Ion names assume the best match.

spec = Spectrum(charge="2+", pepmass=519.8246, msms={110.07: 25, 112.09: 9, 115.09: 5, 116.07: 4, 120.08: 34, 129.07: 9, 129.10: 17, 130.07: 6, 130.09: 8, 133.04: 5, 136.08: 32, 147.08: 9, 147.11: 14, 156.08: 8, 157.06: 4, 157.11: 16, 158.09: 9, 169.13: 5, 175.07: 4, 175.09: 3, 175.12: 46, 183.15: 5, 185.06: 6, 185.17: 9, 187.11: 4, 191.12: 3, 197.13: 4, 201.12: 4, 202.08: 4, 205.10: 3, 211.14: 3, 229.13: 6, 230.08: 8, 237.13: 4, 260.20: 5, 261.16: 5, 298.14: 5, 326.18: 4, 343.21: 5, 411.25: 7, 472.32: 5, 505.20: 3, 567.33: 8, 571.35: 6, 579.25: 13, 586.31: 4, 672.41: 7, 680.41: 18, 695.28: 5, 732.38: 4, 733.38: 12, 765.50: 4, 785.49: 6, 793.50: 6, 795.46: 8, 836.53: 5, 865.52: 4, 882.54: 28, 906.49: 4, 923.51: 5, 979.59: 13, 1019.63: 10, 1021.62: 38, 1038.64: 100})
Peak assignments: 112.09 -> immonium R-NH3, 157.11 -> y(1)-H2O, 158.09 -> y(1)-NH3, 175.12 -> y(1), 229.13 -> y(2)-NH3, 237.13 -> b(2)-NH3, 472.32 -> y(4), 567.33 -> b(5), 672.41 -> y(6), 680.41 -> b(6), 765.50 -> a(7), 785.49 -> y(7), 793.50 -> b(7), 865.52 -> y(8)-NH3, 882.54 -> y(8), 1038.64 -> prec
Possible identities:
* RPLAELIAR | 85%
* RPLAELLAR | 15%
PTMs: none | Precursor error: +0.1 ppm | Share of listed intensity explained: 40% | Backbone bonds with an ion: 7 of 8 | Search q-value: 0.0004 | Neutral mass: 1037.635 Da

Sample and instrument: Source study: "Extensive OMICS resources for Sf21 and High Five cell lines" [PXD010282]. Species listed for the study: Spodoptera frugiperda and Trichoplusia ni. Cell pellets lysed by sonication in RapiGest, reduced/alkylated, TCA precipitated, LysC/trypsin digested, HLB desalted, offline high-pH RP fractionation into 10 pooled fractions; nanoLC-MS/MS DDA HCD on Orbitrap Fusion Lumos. Experimental condition: strain: Sf21; material: cells; extract: tryptic peptides, high pH reversed-phase prefractionated; method: MaxQuant Andromeda peak list, HCD FTMS. The proteins had been digested by trypsin. Fragment m/z values are singly charged equivalents where a charge could be assigned, and as recorded otherwise.